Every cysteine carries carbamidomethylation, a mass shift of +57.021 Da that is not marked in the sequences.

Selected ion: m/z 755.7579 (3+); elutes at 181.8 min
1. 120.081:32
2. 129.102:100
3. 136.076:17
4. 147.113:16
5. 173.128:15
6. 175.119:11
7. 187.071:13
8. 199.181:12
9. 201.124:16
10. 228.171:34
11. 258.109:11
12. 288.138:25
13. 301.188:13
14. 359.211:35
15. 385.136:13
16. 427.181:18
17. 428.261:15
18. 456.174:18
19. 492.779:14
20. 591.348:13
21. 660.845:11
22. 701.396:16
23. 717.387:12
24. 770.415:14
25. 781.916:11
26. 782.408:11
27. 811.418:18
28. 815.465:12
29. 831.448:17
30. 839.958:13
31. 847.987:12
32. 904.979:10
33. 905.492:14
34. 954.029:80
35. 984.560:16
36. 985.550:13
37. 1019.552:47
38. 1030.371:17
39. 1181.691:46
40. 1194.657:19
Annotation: [(147.113, "y(1) +K"), (301.188, "y(3) +GP"), (1181.691, "y(11)"), (591.348, "y(11)^2"), (847.987, "y(16)^2"), (954.029, "y(18)^2 +PD"), (1019.552, "y(19)^2 +M"), (228.171, "b(2) +VK"), (359.211, "b(3) +M"), (129.102, "y(1)-H2O"), (427.181, "PDVD internal")]
First choice: VKMPDVDISVPKIEGDLKGPK
Assignment confidence: 0.90
Other possibilities: none close
PTMs: none | Monoisotopic mass: 2264.2450 Da | Mass error: +3.0 ppm | From protein: Neuroblast differentiation-associated protein AHNAK (AHNAK, Q09666) | Location: 5143-5163 | Species: Homo sapiens | Neutral mass: 2264.252 Da

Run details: The sample comes from Homo sapiens. Experimental condition: strain: HCC1937; material: cells; extract: HLA class I bound peptides (immunoprecipitation); method: Q Exactive. Fragmentation technique: HCD.